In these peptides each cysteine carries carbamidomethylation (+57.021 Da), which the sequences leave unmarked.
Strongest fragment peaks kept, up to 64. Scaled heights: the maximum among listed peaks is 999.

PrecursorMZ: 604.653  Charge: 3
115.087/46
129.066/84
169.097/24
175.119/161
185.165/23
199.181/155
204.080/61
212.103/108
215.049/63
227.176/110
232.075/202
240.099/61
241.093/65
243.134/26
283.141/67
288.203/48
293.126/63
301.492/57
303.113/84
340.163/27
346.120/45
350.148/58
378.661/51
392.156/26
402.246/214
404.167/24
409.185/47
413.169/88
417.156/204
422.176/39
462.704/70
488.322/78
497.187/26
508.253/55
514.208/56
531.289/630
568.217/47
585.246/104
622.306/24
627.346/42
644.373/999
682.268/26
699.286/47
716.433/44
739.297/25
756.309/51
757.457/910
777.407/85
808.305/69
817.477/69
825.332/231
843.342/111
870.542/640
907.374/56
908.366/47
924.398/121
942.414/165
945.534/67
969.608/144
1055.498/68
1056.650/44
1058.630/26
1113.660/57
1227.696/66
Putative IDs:
#1 ACANPANGSVILLENLR, secure
Elemental formula: C76H130N24O25S | Calculated monoisotopic mass: 1810.9360 Da | Intensity explained: 80% | Bond coverage: 15 of 16 | Source protein: Phosphoglycerate kinase (PGK, P51903) | Taxon: Gallus gallus | Observed mass: 1810.937 Da | Stretches of unproven order: A1-C2
Assignments: {"169.097": "int. PA", "175.119": "y1", "199.181": "int. IL-CO", "204.080": "a2", "212.103": "int. NP", "227.176": "int. IL", "232.075": "b2", "243.134": "int. LE", "283.141": "int. ANP", "288.203": "y2", "303.113": "b3", "340.163": "int. PANG", "346.120": "int. CAN", "402.246": "y3", "417.156": "b4", "497.187": "b5-NH3", "514.208": "b5", "531.289": "y4", "568.217": "b6-NH3", "585.246": "b6", "627.346": "y5-NH3", "644.373": "y5", "682.268": "b7-NH3", "699.286": "b7", "756.309": "b8", "757.457": "y6", "825.332": "b9-H2O", "843.342": "b9", "870.542": "y7", "924.398": "b10-H2O", "942.414": "b10", "969.608": "y8", "1055.498": "b11", "1056.650": "y9", "1113.660": "y10", "1227.696": "y11"}

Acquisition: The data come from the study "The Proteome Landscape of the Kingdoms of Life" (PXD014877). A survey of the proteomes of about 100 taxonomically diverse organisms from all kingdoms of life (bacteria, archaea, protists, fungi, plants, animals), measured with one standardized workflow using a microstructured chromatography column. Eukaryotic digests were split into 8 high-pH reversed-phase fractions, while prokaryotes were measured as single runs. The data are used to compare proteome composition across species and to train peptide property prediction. Experimental condition: organism: Gallus gallus; fraction: high-pH fraction 7. Proteins were cut into peptides with trypsin. Mass spectrometer: Q Exactive. Fragmentation method: HCD.